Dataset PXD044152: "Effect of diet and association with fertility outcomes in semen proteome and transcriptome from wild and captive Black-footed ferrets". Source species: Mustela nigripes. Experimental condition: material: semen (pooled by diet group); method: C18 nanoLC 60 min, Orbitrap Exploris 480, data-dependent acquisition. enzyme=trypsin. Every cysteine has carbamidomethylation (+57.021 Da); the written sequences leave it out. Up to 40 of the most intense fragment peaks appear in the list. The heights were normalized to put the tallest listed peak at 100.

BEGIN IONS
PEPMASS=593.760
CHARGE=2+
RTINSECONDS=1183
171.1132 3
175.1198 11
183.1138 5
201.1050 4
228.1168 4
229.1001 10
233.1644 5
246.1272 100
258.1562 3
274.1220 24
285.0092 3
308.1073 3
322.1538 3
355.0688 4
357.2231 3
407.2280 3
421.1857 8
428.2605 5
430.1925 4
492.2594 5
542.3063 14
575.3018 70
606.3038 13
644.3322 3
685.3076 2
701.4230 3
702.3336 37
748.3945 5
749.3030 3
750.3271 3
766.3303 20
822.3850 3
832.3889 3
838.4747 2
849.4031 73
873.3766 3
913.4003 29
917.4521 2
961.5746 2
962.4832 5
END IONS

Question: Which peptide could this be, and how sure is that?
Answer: CLFCNAVM(ox)R [confident, 99%]

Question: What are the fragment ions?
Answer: internal AV 171.1132 | y1 175.1198 | a2 246.1272 | y2-CH4SO 258.1562 | b2 274.1220 | internal FC 308.1073 | y2 322.1538 | y3-CH4SO 357.2231 | b3 421.1857 | y4-CH4SO 428.2605 | y4 492.2594 | y5-CH4SO 542.3063 | y5 606.3038 | y6-CH4SO 702.3336 | y6-NH3 749.3030 | y6 766.3303 | y7-CH4SO 849.4031 | y7 913.4003 | y8-CH4SO 962.4832

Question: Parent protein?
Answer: Double-headed protease inhibitor, submandibular gland (LOC101672856, A0A8U0SRW8, Mustela putorius), residues 137 to 145; the same sequence is also encoded elsewhere (other genes: 1).

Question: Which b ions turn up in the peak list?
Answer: b2 and b3.